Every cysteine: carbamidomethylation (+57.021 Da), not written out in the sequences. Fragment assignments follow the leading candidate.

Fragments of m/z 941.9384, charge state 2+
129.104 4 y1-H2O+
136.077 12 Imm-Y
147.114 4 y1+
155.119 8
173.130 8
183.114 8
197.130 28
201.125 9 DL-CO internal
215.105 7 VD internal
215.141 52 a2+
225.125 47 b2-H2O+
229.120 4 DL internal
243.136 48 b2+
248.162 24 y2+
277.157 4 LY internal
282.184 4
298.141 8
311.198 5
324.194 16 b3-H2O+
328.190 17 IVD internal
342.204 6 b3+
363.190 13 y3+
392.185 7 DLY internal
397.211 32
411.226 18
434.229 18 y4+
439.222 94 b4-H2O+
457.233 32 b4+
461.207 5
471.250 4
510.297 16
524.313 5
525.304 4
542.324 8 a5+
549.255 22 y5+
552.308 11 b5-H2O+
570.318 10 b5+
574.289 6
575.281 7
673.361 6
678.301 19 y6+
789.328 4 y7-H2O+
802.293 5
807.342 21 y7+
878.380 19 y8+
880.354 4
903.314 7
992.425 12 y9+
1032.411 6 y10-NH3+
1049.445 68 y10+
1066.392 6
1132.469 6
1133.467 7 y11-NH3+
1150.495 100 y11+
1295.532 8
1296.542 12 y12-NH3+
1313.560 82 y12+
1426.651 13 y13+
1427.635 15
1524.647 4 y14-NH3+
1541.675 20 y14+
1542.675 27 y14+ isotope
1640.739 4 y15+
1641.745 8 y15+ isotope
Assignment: (ac)-SIVDLYTGNAEEDADTK
Estimated probability: 99%
Could also be: none close
Elemental formula: C79H123N19O34
Theoretical neutral mass: 1881.8480 Da
Precursor error: +7.6 ppm
Share of listed intensity explained: 80%
Species: Homo sapiens
Observed mass: 1881.862 Da
Order not fixed by the main ion series: S1-I2

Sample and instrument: The origin of the sample is Homo sapiens. The digesting enzyme was trypsin. The fragmentation method was HCD.